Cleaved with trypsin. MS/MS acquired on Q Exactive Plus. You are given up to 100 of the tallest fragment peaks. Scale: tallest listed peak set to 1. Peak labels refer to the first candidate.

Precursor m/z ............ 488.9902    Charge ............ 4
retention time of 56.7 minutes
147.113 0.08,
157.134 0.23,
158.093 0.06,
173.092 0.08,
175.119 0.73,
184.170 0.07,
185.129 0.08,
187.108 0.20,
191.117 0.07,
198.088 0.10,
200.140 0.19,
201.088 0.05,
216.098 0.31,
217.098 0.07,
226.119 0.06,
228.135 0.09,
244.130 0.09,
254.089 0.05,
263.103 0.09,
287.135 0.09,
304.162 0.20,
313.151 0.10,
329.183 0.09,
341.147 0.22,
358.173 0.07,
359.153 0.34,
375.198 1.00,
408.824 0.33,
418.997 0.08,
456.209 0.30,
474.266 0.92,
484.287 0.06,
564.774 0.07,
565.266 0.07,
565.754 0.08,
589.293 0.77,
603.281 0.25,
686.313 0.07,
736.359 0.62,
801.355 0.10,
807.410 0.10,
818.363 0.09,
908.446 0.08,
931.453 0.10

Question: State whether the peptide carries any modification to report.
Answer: No modification to report.

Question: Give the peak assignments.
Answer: 175.119 = y1 +R | 304.162 = y2 +E | 375.198 = y3 +A | 474.266 = y4 +V | 589.293 = y5 +D | 736.359 = y6 +F | 807.410 = y7 +A | 908.446 = y8 +T | 244.130 = b2 +KD | 359.153 = b3 +D | 456.209 = b4 +P | 603.281 = b5 +F | 818.363 = b7 +TN | 931.453 = b8 +L | 158.093 = y1-NH3 | 287.135 = y2-NH3 | 358.173 = y3-NH3 | 226.119 = b2-H2O | 341.147 = b3-H2O | 686.313 = b6-H2O | 564.774 = b10-H2O 2+ | 565.266 = b10-NH3 2+ | 173.092 = internal TA | 198.088 = internal TN-H2O | 200.140 = internal NL-CO | 201.088 = internal AE | 216.098 = internal TN | 228.135 = internal NL | 263.103 = internal FD | 329.183 = internal TNL

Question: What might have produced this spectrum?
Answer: KDDPFTNLNTAFDVAER
P(correct): 99%
Alternative assignments: -

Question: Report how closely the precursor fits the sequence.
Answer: The expected m/z is 488.9892, making the error +2.1 ppm.